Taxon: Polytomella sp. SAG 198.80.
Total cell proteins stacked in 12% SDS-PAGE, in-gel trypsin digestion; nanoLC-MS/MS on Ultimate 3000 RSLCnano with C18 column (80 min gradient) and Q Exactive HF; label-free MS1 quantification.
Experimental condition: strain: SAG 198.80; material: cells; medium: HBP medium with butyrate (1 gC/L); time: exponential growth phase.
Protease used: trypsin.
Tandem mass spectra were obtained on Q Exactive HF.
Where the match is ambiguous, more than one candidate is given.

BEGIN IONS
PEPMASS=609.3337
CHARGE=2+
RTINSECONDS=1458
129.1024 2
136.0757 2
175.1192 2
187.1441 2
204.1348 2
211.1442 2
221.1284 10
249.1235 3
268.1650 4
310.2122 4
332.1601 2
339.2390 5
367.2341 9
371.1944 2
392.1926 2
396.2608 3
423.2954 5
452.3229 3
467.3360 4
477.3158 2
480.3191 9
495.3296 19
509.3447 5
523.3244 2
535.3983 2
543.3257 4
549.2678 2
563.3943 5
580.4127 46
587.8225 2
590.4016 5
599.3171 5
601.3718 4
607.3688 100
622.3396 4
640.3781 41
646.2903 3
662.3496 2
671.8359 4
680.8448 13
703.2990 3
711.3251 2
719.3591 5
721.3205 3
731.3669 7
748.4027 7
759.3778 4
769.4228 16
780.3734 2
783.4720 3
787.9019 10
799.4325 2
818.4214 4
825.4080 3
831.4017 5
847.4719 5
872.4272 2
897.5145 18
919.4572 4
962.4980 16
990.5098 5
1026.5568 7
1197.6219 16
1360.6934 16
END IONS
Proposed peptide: AAIDVM[+15.9949]GNLIGK
Probability: 90%
Mass error: +3.5 ppm
Backbone bonds with an ion: 5 of 11
Fragment annotation: y(1)-H2O 129.1024, y(2) 204.1348, b(4) 371.1944, y(6) 601.3718, y(7) 748.4027, y(8)-CH4SO 783.4720, y(8) 847.4719, y(9) 962.4980